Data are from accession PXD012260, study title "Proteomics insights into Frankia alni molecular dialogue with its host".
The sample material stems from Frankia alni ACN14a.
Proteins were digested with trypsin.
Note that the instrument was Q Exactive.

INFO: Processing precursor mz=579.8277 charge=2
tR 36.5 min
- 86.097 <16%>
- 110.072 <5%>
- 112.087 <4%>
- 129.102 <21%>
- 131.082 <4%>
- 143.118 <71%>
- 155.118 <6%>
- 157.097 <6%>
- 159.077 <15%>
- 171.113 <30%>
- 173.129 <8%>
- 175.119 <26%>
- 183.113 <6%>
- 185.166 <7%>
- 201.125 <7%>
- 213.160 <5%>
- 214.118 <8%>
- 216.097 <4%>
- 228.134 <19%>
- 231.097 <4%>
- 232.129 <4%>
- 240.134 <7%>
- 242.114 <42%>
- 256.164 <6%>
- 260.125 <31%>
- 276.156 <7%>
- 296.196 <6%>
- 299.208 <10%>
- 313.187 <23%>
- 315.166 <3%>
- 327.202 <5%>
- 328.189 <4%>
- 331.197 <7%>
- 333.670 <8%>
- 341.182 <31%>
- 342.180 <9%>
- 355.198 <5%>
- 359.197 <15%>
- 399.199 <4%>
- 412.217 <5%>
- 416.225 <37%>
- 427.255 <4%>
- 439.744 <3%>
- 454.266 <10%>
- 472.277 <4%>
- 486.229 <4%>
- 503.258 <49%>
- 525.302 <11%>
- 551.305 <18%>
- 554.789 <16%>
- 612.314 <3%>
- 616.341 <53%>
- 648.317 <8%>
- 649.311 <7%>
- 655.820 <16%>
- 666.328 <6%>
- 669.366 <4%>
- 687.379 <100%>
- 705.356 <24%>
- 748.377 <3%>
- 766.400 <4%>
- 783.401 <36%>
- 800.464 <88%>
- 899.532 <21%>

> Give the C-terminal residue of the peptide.
It is arginine (R).

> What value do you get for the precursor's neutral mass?
1157.641 Da, the result of (m/z minus 1.00728) times 2.

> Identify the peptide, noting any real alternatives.
TGTVLALSGPSR
Conf.: 0.99
Also possible: none close

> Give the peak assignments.
m/z 175.12: y1
m/z 416.23: y4
m/z 503.26: y5
m/z 616.34: y6
m/z 687.38: y7
m/z 899.53: y9
m/z 159.08: b2
m/z 260.13: b3
m/z 359.20: b4
m/z 472.28: b5
m/z 342.18: y3-NH3
m/z 399.20: y4-NH3
m/z 486.23: y5-NH3
m/z 669.37: y7-H2O
m/z 242.11: b3-H2O
m/z 341.18: b4-H2O
m/z 454.27: b5-H2O
m/z 525.30: b6-H2O
m/z 131.08: a2
m/z 232.13: a3
m/z 331.20: a4
m/z 173.13: int. TV-CO
m/z 183.11: int. TV-H2O
m/z 185.17: int. VL-CO
m/z 201.13: int. TV
m/z 213.16: int. VL
m/z 355.20: int. LSGP
m/z 86.10: L/I immonium
m/z 112.09: R-NH3 immonium

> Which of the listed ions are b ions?
b2, b3, b4 and b5.